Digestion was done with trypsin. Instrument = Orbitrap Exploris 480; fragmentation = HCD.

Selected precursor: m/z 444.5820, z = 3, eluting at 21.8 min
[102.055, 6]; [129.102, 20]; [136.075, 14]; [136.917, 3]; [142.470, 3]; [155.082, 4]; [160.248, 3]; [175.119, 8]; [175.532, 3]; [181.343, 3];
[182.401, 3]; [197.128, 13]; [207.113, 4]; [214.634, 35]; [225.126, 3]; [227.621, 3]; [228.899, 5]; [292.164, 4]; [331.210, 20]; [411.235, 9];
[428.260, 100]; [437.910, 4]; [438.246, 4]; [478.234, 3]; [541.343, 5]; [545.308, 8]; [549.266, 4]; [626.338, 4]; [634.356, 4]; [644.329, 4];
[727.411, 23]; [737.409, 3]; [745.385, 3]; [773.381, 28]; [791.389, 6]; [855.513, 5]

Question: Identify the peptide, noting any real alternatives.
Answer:
1) ELAYKGEIPGVR (prob. 0.99)

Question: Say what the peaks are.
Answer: {"a1": 102.055, "immonium Y": 136.075, "internal-PG": 155.082, "y1": 175.119, "y4 2+": 214.634, "b2-H2O": 225.126, "internal-YK": 292.164, "y3": 331.210, "y4-NH3": 411.235, "y4": 428.260, "y5": 541.343, "y10 2+": 545.308, "b6-H2O": 644.329, "y7": 727.411, "b7-H2O": 773.381, "b7": 791.389, "y8": 855.513}

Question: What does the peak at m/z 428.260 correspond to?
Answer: m/z 428.260 is labelled y4, which refers to the last 4 residues (PGVR), charge 1+.

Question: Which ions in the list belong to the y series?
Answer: y1, y3, y4, y5, y7, y8 and y10.

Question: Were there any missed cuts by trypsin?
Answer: 1, C-terminal to K5.